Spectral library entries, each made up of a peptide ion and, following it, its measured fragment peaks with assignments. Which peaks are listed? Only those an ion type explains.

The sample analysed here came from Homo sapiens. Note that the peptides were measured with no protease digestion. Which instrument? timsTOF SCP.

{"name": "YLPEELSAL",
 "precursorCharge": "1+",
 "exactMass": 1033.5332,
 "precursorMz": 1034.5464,
 "mz": [249.1580, 277.1580, 354.1660, 356.1480, 372.1810, 459.2120, 469.2310, 503.2490, 532.3010, 556.2620, 604.3000, 627.2990, 632.2990, 717.3810, 740.3840, 745.3800, 758.3960, 814.3990, 832.4080, 871.4740, 885.4490, 903.4460, 1016.5580],
 "intensity": [60, 26, 35, 394, 55, 28, 677, 38, 62, 307, 175, 320, 520, 89, 314, 281, 999, 137, 135, 44, 26, 158, 52],
 "ann": ["a2", "b2", "internal EEL-H2O", "internal PEE", "internal EEL", "internal EELS", "internal LPEE", "b4", "y5", "internal PEELS", "a5", "internal PEELSA", "b5", "a6", "y7-H2O", "b6", "y7", "b7-H2O", "b7", "y8", "b8-H2O", "b8", "precursor-H2O"]}
How sure: 99%

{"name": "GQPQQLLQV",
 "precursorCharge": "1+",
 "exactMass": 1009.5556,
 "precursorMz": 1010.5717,
 "mz": [226.1160, 242.1540, 354.1800, 355.2360, 394.1780, 411.2020, 467.2650, 483.2910, 522.2330, 539.2590, 580.3450, 600.3740, 624.3460, 634.3350, 635.3130, 652.3440, 708.4090, 737.4300, 747.4160, 748.4030, 765.4280, 808.4630, 825.4890, 876.4660, 893.4870],
 "intensity": [22, 18, 352, 33, 42, 37, 383, 105, 43, 291, 437, 146, 104, 43, 110, 646, 189, 67, 45, 193, 928, 175, 999, 80, 247],
 "ann": ["internal QP", "internal QL", "internal QPQ", "internal QLL", "b4-NH3", "b4", "internal PQQL", "internal QQLL", "b5-NH3", "b5", "internal PQQLL", "y5", "a6", "b6-H2O", "b6-NH3", "b6", "internal PQQLLQ", "a7", "b7-H2O", "b7-NH3", "b7", "y7-NH3", "y7", "b8-NH3", "b8"]}
How sure: 99%